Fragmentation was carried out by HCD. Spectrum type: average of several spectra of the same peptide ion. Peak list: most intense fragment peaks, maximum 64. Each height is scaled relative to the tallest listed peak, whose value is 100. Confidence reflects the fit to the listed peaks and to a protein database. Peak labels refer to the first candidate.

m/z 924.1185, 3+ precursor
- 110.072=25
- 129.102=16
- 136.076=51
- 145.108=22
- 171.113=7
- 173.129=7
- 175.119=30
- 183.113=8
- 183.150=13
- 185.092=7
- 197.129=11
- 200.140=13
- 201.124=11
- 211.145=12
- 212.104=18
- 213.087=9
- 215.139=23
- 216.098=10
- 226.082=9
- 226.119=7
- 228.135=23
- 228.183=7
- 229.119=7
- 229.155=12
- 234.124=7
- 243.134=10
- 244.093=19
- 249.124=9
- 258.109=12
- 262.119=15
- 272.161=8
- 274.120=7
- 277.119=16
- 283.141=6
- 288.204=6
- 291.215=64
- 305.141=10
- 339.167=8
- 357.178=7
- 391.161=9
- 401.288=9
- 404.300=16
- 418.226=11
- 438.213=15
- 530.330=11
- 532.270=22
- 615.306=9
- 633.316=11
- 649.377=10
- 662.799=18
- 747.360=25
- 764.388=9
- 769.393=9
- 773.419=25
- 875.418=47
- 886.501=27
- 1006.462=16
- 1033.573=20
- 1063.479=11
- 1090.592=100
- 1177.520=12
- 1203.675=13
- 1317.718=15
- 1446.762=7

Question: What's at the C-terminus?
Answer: Arginine, symbol R.

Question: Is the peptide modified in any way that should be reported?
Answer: Yes, it bears an iTRAQ 4-plex tag on the N-terminus and carbamidomethylation on C1.

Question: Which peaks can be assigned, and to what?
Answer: tag ion (145.108), internal IG (171.113), y1 (175.119), internal LN-28 (200.140), internal EL-28 (215.139), internal NT (216.098), internal EN-18 (226.082), internal LN (228.135), internal NF-28 (234.124), internal EL (243.134), internal EN (244.093), internal FE-28 (249.124), internal NF (262.119), internal FE (277.119), y2 (288.204), b1 (305.141), internal ENI-18 (339.167), internal ENI (357.178), internal NFE (391.161), y3 (401.288), b2 (418.226), y4 (530.330), b3 (532.270), b4-18 (615.306), b4 (633.316), b5 (747.360), y6 (773.419), b6 (875.418), y7 (886.501), b7 (1006.462), y8 (1033.573), b8 (1063.479), y9 (1090.592), b9 (1177.520), y10 (1203.675), y11 (1317.718), y12 (1446.762)

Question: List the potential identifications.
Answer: (+144.10)-C(+57.02)LNTNQMGNFENIGFINEELLR
Match probability: 99%